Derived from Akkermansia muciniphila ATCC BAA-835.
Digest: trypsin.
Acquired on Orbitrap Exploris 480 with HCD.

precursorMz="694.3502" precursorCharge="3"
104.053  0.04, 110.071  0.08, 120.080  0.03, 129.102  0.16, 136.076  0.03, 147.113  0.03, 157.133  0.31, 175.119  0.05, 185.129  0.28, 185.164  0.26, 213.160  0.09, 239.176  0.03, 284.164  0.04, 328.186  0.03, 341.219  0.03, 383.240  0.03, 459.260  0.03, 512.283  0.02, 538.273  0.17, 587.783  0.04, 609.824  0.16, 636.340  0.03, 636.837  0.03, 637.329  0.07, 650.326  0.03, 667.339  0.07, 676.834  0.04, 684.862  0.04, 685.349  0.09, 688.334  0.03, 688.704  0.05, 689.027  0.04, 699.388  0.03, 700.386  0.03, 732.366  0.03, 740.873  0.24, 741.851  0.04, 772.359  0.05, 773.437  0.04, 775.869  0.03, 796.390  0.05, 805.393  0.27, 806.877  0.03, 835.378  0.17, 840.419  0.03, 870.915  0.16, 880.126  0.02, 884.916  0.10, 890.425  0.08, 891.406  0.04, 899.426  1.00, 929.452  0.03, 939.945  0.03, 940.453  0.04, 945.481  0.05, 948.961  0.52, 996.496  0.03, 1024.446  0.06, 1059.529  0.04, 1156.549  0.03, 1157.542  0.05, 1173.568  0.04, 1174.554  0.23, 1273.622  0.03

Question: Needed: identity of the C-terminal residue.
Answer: Lysine (K).

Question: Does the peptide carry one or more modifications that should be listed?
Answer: No, nothing to report.

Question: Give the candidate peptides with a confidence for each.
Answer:
1. ALVGMEFDTAEDRETIRK: 99%

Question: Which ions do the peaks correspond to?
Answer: 147.113 is y(1); 459.260 is y(7)^2; 609.824 is y(10)^2; 667.339 is y(11)^2; 740.873 is y(12)^2; 805.393 is y(13)^2; 870.915 is y(14)^2; 899.426 is y(15)^2; 948.961 is y(16)^2; 185.129 is b(2); 341.219 is b(4); 129.102 is y(1)-H2O; 732.366 is y(12)-NH3^2; 796.390 is y(13)-H2O^2; 890.425 is y(15)-H2O^2; 940.453 is y(16)-NH3^2; 996.496 is y(17)-H2O^2; 157.133 is a(2); 185.164 is int(LV-CO); 213.160 is int(LV); 104.053 is immonium M; 120.080 is immonium F

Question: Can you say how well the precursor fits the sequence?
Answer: Compared with the calculated m/z (694.3492), the error amounts to +1.4 ppm.

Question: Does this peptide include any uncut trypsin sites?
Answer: Total missed: 2 (after R13 and R17).